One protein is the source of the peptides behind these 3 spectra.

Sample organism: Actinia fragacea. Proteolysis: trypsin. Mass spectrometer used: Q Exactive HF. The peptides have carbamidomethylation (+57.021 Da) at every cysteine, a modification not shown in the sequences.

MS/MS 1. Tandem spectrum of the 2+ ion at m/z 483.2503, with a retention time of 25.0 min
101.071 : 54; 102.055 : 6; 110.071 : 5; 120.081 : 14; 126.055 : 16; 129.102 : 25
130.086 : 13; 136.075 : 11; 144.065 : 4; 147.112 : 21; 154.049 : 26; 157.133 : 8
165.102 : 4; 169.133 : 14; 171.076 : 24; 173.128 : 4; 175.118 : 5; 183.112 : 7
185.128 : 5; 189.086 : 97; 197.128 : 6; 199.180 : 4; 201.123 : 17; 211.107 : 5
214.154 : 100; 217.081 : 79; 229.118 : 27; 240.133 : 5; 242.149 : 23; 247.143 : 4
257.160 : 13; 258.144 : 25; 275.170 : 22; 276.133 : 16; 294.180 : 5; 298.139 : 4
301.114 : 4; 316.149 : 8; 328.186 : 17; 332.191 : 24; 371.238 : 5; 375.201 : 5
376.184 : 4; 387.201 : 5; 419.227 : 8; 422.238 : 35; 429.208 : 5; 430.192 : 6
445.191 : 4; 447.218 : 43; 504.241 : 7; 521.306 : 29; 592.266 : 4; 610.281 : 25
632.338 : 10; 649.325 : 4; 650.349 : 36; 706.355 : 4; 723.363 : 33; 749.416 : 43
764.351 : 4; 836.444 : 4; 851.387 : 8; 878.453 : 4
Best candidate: SEVEVFQK
Probability: 99%
Assigned peaks:
101.071,Q immonium
102.055,E immonium
120.081,F immonium
129.102,y_1-H2O
130.086,y_1-NH3
147.112,y_1
189.086,a_2
201.123,internal-EV-CO
211.107,internal-EV-H2O
217.081,b_2
229.118,internal-EV
247.143,internal-VF
257.160,y_2-H2O
258.144,y_2-NH3
275.170,y_2
276.133,internal-FQ
298.139,b_3-H2O
316.149,b_3
328.186,internal-VEV
375.201,internal-VFQ
376.184,internal-EVF
422.238,y_3
445.191,b_4
504.241,internal-EVFQ
521.306,y_4
632.338,y_5-H2O
650.349,y_5
749.416,y_6
878.453,y_7

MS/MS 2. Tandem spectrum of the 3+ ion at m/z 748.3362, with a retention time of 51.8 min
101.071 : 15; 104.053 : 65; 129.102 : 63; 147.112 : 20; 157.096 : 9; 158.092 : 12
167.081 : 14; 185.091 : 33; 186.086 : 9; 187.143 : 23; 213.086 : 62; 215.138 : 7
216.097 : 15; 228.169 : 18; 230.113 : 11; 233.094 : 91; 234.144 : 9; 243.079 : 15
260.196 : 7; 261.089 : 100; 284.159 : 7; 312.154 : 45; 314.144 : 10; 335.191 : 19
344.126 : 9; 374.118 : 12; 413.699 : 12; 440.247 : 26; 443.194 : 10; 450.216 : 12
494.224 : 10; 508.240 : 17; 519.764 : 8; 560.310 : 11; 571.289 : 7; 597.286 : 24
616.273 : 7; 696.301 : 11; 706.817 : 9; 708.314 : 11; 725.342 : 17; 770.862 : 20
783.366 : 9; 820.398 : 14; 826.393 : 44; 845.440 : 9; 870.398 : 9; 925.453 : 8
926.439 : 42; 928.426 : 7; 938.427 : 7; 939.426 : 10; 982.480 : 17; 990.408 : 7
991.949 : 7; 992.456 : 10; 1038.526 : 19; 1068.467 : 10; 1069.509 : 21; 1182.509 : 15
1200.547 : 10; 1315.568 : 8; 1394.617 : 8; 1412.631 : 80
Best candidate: EMMPDVKPDMSGVTQFDSTK
Probability: 99%
Assigned peaks:
101.071,Q immonium
104.053,M immonium
129.102,y_1-H2O
147.112,y_1
157.096,internal-GV
185.091,internal-PD-CO
213.086,internal-PD
228.169,internal-VK
230.113,internal-TQ
233.094,a_2
243.079,b_2-H2O
261.089,b_2
312.154,internal-PDV
335.191,y_3
344.126,internal-MPD
374.118,b_3-H2O
413.699,y_7++
440.247,internal-PDVK
443.194,internal-MPDV
450.216,y_4
597.286,y_5
706.817,y_13++
708.314,y_6-NH3
725.342,y_6
770.862,y_14++
820.398,y_15++
826.393,y_7
925.453,y_8
926.439,y_17++
928.426,b_8
982.480,y_9
991.949,y_18++
992.456,y_18++ 13C
1069.509,y_10
1200.547,y_11
1315.568,y_12
1394.617,y_13-H2O
1412.631,y_13

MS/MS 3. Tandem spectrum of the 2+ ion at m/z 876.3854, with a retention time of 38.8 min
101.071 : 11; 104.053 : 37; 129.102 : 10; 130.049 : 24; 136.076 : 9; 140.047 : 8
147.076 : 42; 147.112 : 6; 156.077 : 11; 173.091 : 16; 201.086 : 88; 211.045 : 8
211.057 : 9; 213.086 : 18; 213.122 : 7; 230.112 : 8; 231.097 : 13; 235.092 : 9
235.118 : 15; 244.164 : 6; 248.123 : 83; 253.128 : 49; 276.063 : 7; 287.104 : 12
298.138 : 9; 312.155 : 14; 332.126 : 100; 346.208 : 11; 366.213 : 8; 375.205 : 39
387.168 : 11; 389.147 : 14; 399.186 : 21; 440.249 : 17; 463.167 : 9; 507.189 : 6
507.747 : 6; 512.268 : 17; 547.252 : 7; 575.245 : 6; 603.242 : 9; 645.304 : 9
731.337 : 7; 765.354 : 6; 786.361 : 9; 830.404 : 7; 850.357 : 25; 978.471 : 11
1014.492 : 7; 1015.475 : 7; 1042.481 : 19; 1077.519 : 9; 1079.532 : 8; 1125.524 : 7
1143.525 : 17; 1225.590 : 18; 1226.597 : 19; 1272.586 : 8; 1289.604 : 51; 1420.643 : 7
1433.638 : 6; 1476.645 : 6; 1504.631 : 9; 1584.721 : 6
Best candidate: AEMMPDVKPDM(ox)SGVTQ
Probability: 85%
Not ruled out: AEMMPDVKP(ox)DMSGVTQ (confidence 15%)
Positional isomers that this scan does not fully resolve.
Assigned peaks, taking the likeliest candidate:
101.071,Q immonium
104.053,M immonium
130.049,y_1-NH3
147.076,y_1
173.091,a_2
201.086,b_2
213.086,internal-PD
230.112,y_2-H2O
231.097,y_2-NH3
248.123,y_2
312.155,internal-PDV
332.126,b_3
440.249,internal-PDVK
463.167,b_4
603.242,internal-PDM(ox)SGV
645.304,y_12++
786.361,y_8-CH4SO
850.357,y_8
1077.519,y_10
1272.586,y_12-NH3
1289.604,y_12
1420.643,y_13
1476.645,a_14
1504.631,b_14

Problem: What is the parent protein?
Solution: Microtubule-associated protein futsch-like (LOC116298974, A0A6P8ICI1, Actinia tenebrosa).

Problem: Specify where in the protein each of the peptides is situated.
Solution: SEVEVFQK (86-93), AEMMPDVKPDMSGVTQ (115-130), EMMPDVKPDMSGVTQFDSTK (116-135).

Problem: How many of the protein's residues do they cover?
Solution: Of the 348 residues in the protein, the peptides cover 29, or 8%.